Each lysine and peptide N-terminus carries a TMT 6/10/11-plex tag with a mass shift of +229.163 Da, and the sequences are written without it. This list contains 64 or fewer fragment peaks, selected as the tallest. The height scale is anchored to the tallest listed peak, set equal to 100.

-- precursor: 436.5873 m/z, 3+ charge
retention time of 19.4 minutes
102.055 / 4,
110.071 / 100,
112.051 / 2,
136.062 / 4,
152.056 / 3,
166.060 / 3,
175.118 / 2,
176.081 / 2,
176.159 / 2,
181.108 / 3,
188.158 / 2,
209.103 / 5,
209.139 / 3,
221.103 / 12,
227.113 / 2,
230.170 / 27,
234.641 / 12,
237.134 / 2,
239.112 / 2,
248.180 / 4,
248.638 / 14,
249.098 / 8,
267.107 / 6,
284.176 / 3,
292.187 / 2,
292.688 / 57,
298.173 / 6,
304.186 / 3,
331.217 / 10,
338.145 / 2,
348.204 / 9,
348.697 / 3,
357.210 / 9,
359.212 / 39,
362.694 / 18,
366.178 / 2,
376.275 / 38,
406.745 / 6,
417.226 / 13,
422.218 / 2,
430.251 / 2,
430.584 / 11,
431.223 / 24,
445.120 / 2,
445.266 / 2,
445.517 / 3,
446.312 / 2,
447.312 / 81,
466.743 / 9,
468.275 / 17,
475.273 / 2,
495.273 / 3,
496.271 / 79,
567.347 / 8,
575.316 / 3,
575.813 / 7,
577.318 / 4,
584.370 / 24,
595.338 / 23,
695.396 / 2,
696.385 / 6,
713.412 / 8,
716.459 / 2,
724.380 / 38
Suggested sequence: EHVEHAK
Certainty: 0.90
Other contenders: none
Monoisotopic mass: 1306.7399 Da
Mass error: +0.1 ppm
Matched intensity: 88%
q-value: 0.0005
Precursor neutral mass: 1306.740 Da
Stretches of unproven order: none
Annotated peaks: 102.055 Imm-E, 110.071 Imm-H, 181.108 internal HA-CO, 209.103 internal HA, 209.139 internal HV-CO, 230.170 intact tag, 237.134 internal HV, 239.112 internal EH-CO, 248.638 b2++, 249.098 internal EH-H2O, 267.107 internal EH, 284.176 y3-NH3++, 292.688 y3++, 298.173 b3++, 331.217 a1+, 338.145 internal EHA, 348.204 y4-H2O++, 348.697 y4-NH3++, 357.210 y4++, 359.212 b1+, 362.694 b4++, 366.178 internal HVE, 376.275 y1+, 406.745 y5++, 422.218 b5-H2O++, 430.584 prec-H2O+++, 431.223 b5++, 447.312 y2+, 466.743 b6++, 468.275 a2+, 475.273 y6++, 496.271 b2+, 567.347 a3+, 584.370 y3+, 595.338 b3+, 695.396 y4-H2O+, 696.385 y4-NH3+, 713.412 y4+, 724.380 b4+

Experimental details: A single TMT-labelled proteomics run of an Erwinia sample, apparently testing acquisition settings (Top10 HCD, isolation width 2, stepped collision energy 45, 60 min gradient). Digestion was done with trypsin. Precursors were fragmented using HCD.